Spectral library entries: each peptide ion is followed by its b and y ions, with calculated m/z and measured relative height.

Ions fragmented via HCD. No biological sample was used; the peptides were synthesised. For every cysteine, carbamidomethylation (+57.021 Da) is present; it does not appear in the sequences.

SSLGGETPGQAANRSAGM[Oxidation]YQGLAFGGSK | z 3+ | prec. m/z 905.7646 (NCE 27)
Mz: 147.113 | y: 116 | ann: y1+
Mz: 175.071 | y: 826 | ann: b2+
Mz: 234.145 | y: 106 | ann: y2+
Mz: 288.155 | y: 308 | ann: b3+
Mz: 291.166 | y: 230 | ann: y3+
Mz: 345.177 | y: 571 | ann: b4+
Mz: 348.188 | y: 971 | ann: y4+
Mz: 402.198 | y: 238 | ann: b5+
Mz: 495.256 | y: 815 | ann: y5+
Mz: 531.241 | y: 635 | ann: b6+
Mz: 566.293 | y: 815 | ann: y6+
Mz: 616.292 | y: 121 | ann: y12++
Mz: 632.289 | y: 1136 | ann: b7+
Mz: 679.377 | y: 148 | ann: y7+
Mz: 695.327 | y: 1208 | ann: y14++
Mz: 707.339 | y: 55 | ann: b15++
Mz: 729.341 | y: 837 | ann: b8+
Mz: 736.399 | y: 809 | ann: y8+
Mz: 773.378 | y: 191 | ann: y15++
Mz: 786.363 | y: 69 | ann: b9+
Mz: 830.399 | y: 346 | ann: y16++
Mz: 864.457 | y: 299 | ann: y9+
Mz: 865.918 | y: 709 | ann: y17++
Mz: 901.436 | y: 1082 | ann: y18++
Mz: 914.421 | y: 142 | ann: b10+
Mz: 926.418 | y: 84 | ann: b19++
Mz: 965.465 | y: 220 | ann: y19++
Mz: 985.458 | y: 141 | ann: b11+
Mz: 993.976 | y: 808 | ann: y20++
Mz: 1027.521 | y: 280 | ann: y10+
Mz: 1042.503 | y: 10000 | ann: y21++
Mz: 1093.026 | y: 2866 | ann: y22++
Mz: 1157.548 | y: 707 | ann: y23++
Mz: 1174.556 | y: 85 | ann: y11+
Mz: 1186.058 | y: 1403 | ann: y24++
Mz: 1214.569 | y: 2561 | ann: y25++
Mz: 1231.578 | y: 224 | ann: y12+
Mz: 1271.111 | y: 224 | ann: y26++
Mz: 1389.647 | y: 82 | ann: y14+

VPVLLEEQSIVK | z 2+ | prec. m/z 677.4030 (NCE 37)
Mz: 147.113 | y: 1129 | ann: y1+
Mz: 197.128 | y: 10000 | ann: b2+
Mz: 246.181 | y: 1285 | ann: y2+
Mz: 296.197 | y: 1948 | ann: b3+
Mz: 359.265 | y: 491 | ann: y3+
Mz: 409.281 | y: 1084 | ann: b4+
Mz: 446.297 | y: 1318 | ann: y4+
Mz: 473.266 | y: 40 | ann: y8++
Mz: 522.365 | y: 185 | ann: b5+
Mz: 529.808 | y: 26 | ann: y9++
Mz: 574.356 | y: 735 | ann: y5+
Mz: 627.869 | y: 194 | ann: y11++
Mz: 651.408 | y: 162 | ann: b6+
Mz: 703.398 | y: 982 | ann: y6+
Mz: 780.450 | y: 130 | ann: b7+
Mz: 832.441 | y: 1544 | ann: y7+
Mz: 908.509 | y: 84 | ann: b8+
Mz: 945.525 | y: 1909 | ann: y8+
Mz: 995.541 | y: 37 | ann: b9+
Mz: 1058.609 | y: 2306 | ann: y9+
Mz: 1157.678 | y: 829 | ann: y10+
Mz: 1254.730 | y: 183 | ann: y11+

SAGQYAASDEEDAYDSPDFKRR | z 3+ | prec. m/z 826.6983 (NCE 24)
Mz: 159.076 | y: 2133 | ann: b2+
Mz: 216.098 | y: 1115 | ann: b3+
Mz: 344.156 | y: 2356 | ann: b4+
Mz: 507.220 | y: 1390 | ann: b5+
Mz: 578.257 | y: 937 | ann: b6+
Mz: 627.815 | y: 1115 | ann: y10++
Mz: 814.371 | y: 1577 | ann: y13++
Mz: 871.884 | y: 1139 | ann: y14++
Mz: 915.400 | y: 7993 | ann: y15++
Mz: 950.919 | y: 8862 | ann: y16++
Mz: 986.438 | y: 10000 | ann: y17++
Mz: 1067.969 | y: 9819 | ann: y18++
Mz: 1160.509 | y: 1790 | ann: y20++

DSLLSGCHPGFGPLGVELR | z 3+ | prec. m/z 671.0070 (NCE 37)
Mz: 175.119 | y: 1957 | ann: y1+
Mz: 203.066 | y: 1699 | ann: b2+
Mz: 288.203 | y: 1998 | ann: y2+
Mz: 316.150 | y: 1373 | ann: b3+
Mz: 417.246 | y: 420 | ann: y3+
Mz: 571.322 | y: 966 | ann: y11++
Mz: 573.336 | y: 1127 | ann: y5+
Mz: 639.851 | y: 479 | ann: y12++
Mz: 686.420 | y: 482 | ann: y6+
Mz: 748.377 | y: 380 | ann: y14++
Mz: 783.472 | y: 1071 | ann: y7+
Mz: 791.893 | y: 2844 | ann: y15++
Mz: 840.494 | y: 1785 | ann: y8+
Mz: 848.435 | y: 1006 | ann: y16++
Mz: 987.562 | y: 941 | ann: y9+
Mz: 1044.584 | y: 1572 | ann: y10+
Mz: 1141.636 | y: 10000 | ann: y11+
Mz: 1278.695 | y: 380 | ann: y12+

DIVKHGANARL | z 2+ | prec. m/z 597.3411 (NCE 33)
Mz: 132.102 | y: 384 | ann: y1+
Mz: 229.118 | y: 3271 | ann: b2+
Mz: 328.187 | y: 793 | ann: b3+
Mz: 359.240 | y: 177 | ann: y3+
Mz: 369.704 | y: 4443 | ann: y7++
Mz: 433.751 | y: 2363 | ann: y8++
Mz: 473.283 | y: 279 | ann: y4+
Mz: 483.286 | y: 2335 | ann: y9++
Mz: 531.794 | y: 223 | ann: b10++
Mz: 539.828 | y: 662 | ann: y10++
Mz: 544.320 | y: 609 | ann: y5+
Mz: 593.341 | y: 214 | ann: b5+
Mz: 601.342 | y: 6240 | ann: y6+
Mz: 721.399 | y: 663 | ann: b7+
Mz: 738.401 | y: 10000 | ann: y7+
Mz: 866.495 | y: 3035 | ann: y8+
Mz: 965.564 | y: 829 | ann: y9+

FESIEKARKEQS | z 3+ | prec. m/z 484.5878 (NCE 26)
Mz: 106.050 | y: 139 | ann: y1+
Mz: 277.118 | y: 1593 | ann: b2+
Mz: 364.150 | y: 129 | ann: b3+
Mz: 423.743 | y: 190 | ann: y7++
Mz: 488.265 | y: 488 | ann: y8++
Mz: 544.807 | y: 695 | ann: y9++
Mz: 545.306 | y: 377 | ann: b9++
Mz: 588.323 | y: 10000 | ann: y10++
Mz: 652.844 | y: 3960 | ann: y11++
Mz: 718.384 | y: 187 | ann: y6+
Mz: 846.479 | y: 123 | ann: y7+
Mz: 975.522 | y: 167 | ann: y8+

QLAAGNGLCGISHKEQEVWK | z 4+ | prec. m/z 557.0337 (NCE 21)
Mz: 147.113 | y: 279 | ann: y1+
Mz: 242.150 | y: 1113 | ann: b2+
Mz: 313.187 | y: 359 | ann: b3+
Mz: 333.192 | y: 126 | ann: y2+
Mz: 447.570 | y: 329 | ann: y11+++
Mz: 500.914 | y: 2085 | ann: y12+++
Mz: 538.608 | y: 2048 | ann: y13+++
Mz: 585.799 | y: 972 | ann: y9++
Mz: 595.630 | y: 1246 | ann: y15+++
Mz: 612.310 | y: 2202 | ann: b7+
Mz: 614.637 | y: 9907 | ann: y16+++
Mz: 638.316 | y: 6416 | ann: y17+++
Mz: 642.341 | y: 449 | ann: y10++
Mz: 661.995 | y: 8267 | ann: y18+++
Mz: 670.852 | y: 3416 | ann: y11++
Mz: 693.674 | y: 218 | ann: b19+++
Mz: 699.690 | y: 453 | ann: y19+++
Mz: 704.362 | y: 194 | ann: b14++
Mz: 725.394 | y: 354 | ann: b8+
Mz: 750.867 | y: 10000 | ann: y12++
Mz: 807.409 | y: 353 | ann: y13++
Mz: 835.920 | y: 480 | ann: y14++
Mz: 921.452 | y: 335 | ann: y16++

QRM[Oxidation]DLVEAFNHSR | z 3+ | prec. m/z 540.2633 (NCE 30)
Mz: 175.119 | y: 1997 | ann: y1+
Mz: 200.109 | y: 437 | ann: y3++
Mz: 257.130 | y: 511 | ann: y4++
Mz: 262.151 | y: 1052 | ann: y2+
Mz: 274.118 | y: 1481 | ann: b4++
Mz: 330.660 | y: 2976 | ann: b5++
Mz: 330.664 | y: 2976 | ann: y5++
Mz: 366.183 | y: 2883 | ann: y6++
Mz: 380.195 | y: 1071 | ann: b6++
Mz: 399.210 | y: 1407 | ann: y3+
Mz: 430.704 | y: 1842 | ann: y7++
Mz: 444.716 | y: 1360 | ann: b7++
Mz: 480.234 | y: 332 | ann: b8++
Mz: 480.238 | y: 332 | ann: y8++
Mz: 513.253 | y: 5430 | ann: y4+
Mz: 547.229 | y: 3042 | ann: b4+
Mz: 660.313 | y: 10000 | ann: b5+
Mz: 660.321 | y: 10000 | ann: y5+
Mz: 679.320 | y: 534 | ann: b11++
Mz: 731.358 | y: 5889 | ann: y6+
Mz: 759.382 | y: 2671 | ann: b6+
Mz: 860.401 | y: 6387 | ann: y7+
Mz: 888.424 | y: 1285 | ann: b7+
Mz: 959.461 | y: 1760 | ann: b8+
Mz: 959.469 | y: 1760 | ann: y8+

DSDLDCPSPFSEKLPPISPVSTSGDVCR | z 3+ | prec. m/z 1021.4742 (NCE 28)
Mz: 175.119 | y: 509 | ann: y1+
Mz: 203.066 | y: 589 | ann: b2+
Mz: 318.093 | y: 4319 | ann: b3+
Mz: 335.150 | y: 216 | ann: y2+
Mz: 431.177 | y: 1637 | ann: b4+
Mz: 434.218 | y: 2363 | ann: y3+
Mz: 539.253 | y: 1735 | ann: y10++
Mz: 546.204 | y: 2023 | ann: b5+
Mz: 549.245 | y: 402 | ann: y4+
Mz: 582.769 | y: 656 | ann: y11++
Mz: 606.266 | y: 894 | ann: y5+
Mz: 687.838 | y: 469 | ann: y13++
Mz: 693.298 | y: 1353 | ann: y6+
Mz: 706.235 | y: 1124 | ann: b6+
Mz: 736.364 | y: 10000 | ann: y14++
Mz: 794.346 | y: 1168 | ann: y7+
Mz: 803.288 | y: 248 | ann: b7+
Mz: 881.378 | y: 3887 | ann: y8+
Mz: 890.320 | y: 513 | ann: b8+
Mz: 980.447 | y: 930 | ann: y9+
Mz: 1077.499 | y: 5854 | ann: y10+
Mz: 1087.052 | y: 604 | ann: y20++
Mz: 1164.531 | y: 3872 | ann: y11+
Mz: 1179.094 | y: 1199 | ann: y22++
Mz: 1259.109 | y: 397 | ann: y23++
Mz: 1277.615 | y: 519 | ann: y12+
Mz: 1316.623 | y: 326 | ann: y24++
Mz: 1374.668 | y: 2114 | ann: y13+
Mz: 1471.721 | y: 5610 | ann: y14+
Mz: 1584.805 | y: 339 | ann: y15+
Mz: 1591.694 | y: 1251 | ann: b14+
Mz: 1712.900 | y: 278 | ann: y16+

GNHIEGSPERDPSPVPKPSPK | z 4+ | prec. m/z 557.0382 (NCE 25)
Mz: 147.113 | y: 560 | ann: y1+
Mz: 172.072 | y: 271 | ann: b2+
Mz: 244.166 | y: 486 | ann: y2+
Mz: 309.131 | y: 2035 | ann: b3+
Mz: 327.203 | y: 3689 | ann: y6++
Mz: 348.159 | y: 260 | ann: b7++
Mz: 422.215 | y: 1045 | ann: b4+
Mz: 425.263 | y: 1425 | ann: y8++
Mz: 428.250 | y: 1525 | ann: y4+
Mz: 435.582 | y: 307 | ann: y12+++
Mz: 459.544 | y: 725 | ann: b13+++
Mz: 491.895 | y: 657 | ann: b14+++
Mz: 517.306 | y: 2445 | ann: y10++
Mz: 551.257 | y: 2218 | ann: b5+
Mz: 558.965 | y: 1024 | ann: y16+++
Mz: 596.771 | y: 1866 | ann: b11++
Mz: 601.979 | y: 2698 | ann: y17+++
Mz: 639.674 | y: 2451 | ann: y18+++
Mz: 645.297 | y: 287 | ann: b12++
Mz: 653.398 | y: 9468 | ann: y6+
Mz: 661.329 | y: 538 | ann: b19+++
Mz: 685.360 | y: 1437 | ann: y19+++
Mz: 688.813 | y: 10000 | ann: b13++
Mz: 695.311 | y: 523 | ann: b7+
Mz: 786.874 | y: 2964 | ann: b15++
Mz: 849.519 | y: 347 | ann: y8+

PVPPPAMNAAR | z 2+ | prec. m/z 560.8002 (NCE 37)
Mz: 175.119 | y: 903 | ann: y1+
Mz: 197.128 | y: 853 | ann: b2+
Mz: 246.156 | y: 39 | ann: y2+
Mz: 294.181 | y: 53 | ann: b3+
Mz: 317.193 | y: 172 | ann: y3+
Mz: 365.687 | y: 3538 | ann: y7++
Mz: 414.213 | y: 10000 | ann: y8++
Mz: 431.236 | y: 307 | ann: y4+
Mz: 462.740 | y: 1448 | ann: y9++
Mz: 562.277 | y: 862 | ann: y5+
Mz: 633.314 | y: 1412 | ann: y6+
Mz: 730.366 | y: 7202 | ann: y7+
Mz: 827.419 | y: 3162 | ann: y8+
Mz: 924.472 | y: 2297 | ann: y9+